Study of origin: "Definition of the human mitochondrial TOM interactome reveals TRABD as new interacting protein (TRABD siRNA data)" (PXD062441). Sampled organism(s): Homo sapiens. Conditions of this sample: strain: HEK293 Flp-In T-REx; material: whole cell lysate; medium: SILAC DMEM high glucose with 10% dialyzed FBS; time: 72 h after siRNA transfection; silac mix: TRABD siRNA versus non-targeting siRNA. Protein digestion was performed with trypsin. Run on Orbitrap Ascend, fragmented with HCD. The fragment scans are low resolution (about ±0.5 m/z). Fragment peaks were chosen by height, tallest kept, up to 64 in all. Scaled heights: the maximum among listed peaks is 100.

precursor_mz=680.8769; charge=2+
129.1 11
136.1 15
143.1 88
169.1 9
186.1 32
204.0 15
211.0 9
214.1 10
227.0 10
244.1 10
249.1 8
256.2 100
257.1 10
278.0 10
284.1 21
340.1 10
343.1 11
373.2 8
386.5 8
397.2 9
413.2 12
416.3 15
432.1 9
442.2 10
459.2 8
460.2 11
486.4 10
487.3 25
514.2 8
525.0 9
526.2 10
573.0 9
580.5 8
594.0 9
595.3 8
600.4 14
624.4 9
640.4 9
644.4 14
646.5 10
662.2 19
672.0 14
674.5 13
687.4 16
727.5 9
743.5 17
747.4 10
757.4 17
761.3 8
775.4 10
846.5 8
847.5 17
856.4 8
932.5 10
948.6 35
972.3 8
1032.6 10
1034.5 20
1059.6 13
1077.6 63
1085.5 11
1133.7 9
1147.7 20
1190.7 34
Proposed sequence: (cam)-LLETC(cam)SIALVGK (70%)
Fragment ions: 204.0 -> y2, 416.3 -> y4, 487.3 -> y5, 600.4 -> y6, 687.4 -> y7, 847.5 -> y8, 948.6 -> y9, 1077.6 -> y10, 1190.7 -> y11, 284.1 -> b2, 413.2 -> b3, 514.2 -> b4, 761.3 -> b6, 129.1 -> y1-18, 186.1 -> y2-18, 1059.6 -> y10-18, 856.4 -> b7-18, 143.1 -> a1, 256.2 -> a2, 486.4 -> a4, 846.5 -> a7, 672.0 -> p-18^2